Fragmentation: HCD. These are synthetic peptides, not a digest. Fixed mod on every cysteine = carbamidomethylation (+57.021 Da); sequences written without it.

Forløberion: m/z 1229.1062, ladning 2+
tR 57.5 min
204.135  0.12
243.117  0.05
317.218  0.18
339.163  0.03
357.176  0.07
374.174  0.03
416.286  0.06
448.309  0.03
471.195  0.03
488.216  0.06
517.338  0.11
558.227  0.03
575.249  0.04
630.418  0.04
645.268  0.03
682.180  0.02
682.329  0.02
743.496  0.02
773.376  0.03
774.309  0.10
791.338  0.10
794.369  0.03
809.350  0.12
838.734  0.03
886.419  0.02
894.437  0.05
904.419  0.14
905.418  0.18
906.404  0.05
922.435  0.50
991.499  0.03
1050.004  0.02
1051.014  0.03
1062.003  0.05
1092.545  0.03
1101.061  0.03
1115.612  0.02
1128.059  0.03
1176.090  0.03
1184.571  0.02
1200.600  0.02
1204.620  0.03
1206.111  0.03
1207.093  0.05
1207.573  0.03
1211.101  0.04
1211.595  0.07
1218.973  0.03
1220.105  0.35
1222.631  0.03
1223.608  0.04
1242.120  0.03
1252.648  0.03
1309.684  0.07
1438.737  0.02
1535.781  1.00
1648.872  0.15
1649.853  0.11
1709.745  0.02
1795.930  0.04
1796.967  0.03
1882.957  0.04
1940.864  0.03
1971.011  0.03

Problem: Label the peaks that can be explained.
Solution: 1535.781 [y14] | 922.435 [b8] | 1220.105 [precursor-H2O²⁺] | 905.418 [b8-NH3] | 317.218 [y3] | 1648.872 [y15] | 904.419 [b8-H2O] | 809.350 [b7] | 204.135 [y2] | 517.338 [y5] | 791.338 [b7-H2O] | 357.176 [b3] | 1309.684 [y12] | 488.216 [b4] | 416.286 [y4] | 894.437 [a8] | 630.418 [y6] | 1882.957 [y17] | 1795.930 [y16] | 575.249 [b5] | 339.163 [b3-H2O] | 1051.014 [y19²⁺] | 1252.648 [y11] | 471.195 [b4-NH3] | 558.227 [b5-NH3] | 1940.864 [b17] | 1438.737 [y13] | 743.496 [y7]

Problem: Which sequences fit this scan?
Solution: QEVMSSFLPEGGCYELLTVIGK, confident

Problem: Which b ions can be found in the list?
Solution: b3, b4, b5, b7, b8 and b17.